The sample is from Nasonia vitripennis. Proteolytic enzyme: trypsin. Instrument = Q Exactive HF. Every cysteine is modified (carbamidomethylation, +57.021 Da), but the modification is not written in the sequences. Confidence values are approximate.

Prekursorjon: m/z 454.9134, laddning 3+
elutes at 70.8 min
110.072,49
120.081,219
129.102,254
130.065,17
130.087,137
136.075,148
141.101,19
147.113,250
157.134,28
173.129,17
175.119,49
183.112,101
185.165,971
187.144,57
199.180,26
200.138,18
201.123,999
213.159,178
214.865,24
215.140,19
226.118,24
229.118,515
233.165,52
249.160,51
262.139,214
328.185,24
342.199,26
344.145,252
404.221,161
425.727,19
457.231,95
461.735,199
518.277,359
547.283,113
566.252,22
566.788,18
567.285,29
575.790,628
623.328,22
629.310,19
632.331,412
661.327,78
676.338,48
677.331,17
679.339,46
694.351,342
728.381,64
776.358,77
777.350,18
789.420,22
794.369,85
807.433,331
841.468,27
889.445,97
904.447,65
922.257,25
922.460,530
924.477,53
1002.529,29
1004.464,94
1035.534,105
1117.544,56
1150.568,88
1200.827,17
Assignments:
mz,ion
147.11,y1 +K
262.14,y2 +D
547.28,y4 +RE
694.35,y5 +F
807.43,y6 +L
404.22,y6++
922.46,y7 +D
461.74,y7++
518.28,y8++ +L
1150.57,y9 +D
575.79,y9++
632.33,y10++ +L
213.16,b2 +VL
328.19,b3 +D
129.10,y1-H2O
130.09,y1-NH3
676.34,y5-H2O
789.42,y6-H2O
904.45,y7-H2O
566.79,y9-H2O++
623.33,y10-H2O++
185.17,a2
201.12,int. LD-CO
229.12,int. LD
342.20,int. LDL
344.15,int. DLD
457.23,int. LDLD
120.08,immonium F
Proposed peptide: VLDLDLFREDK
Conf.: 0.99
Mods: none | Calculated mass: 1361.7191 Da | Error: -0.5 ppm | Share of listed intensity explained: 82% | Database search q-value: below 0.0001 | Protein match: serine--tRNA ligase (100114394, A0A7M7G4X7) | Position in protein: 2-12 | Taxon: Nasonia vitripennis | Observed mass: 1361.718 Da | Residues the ladder does not order: R8-E9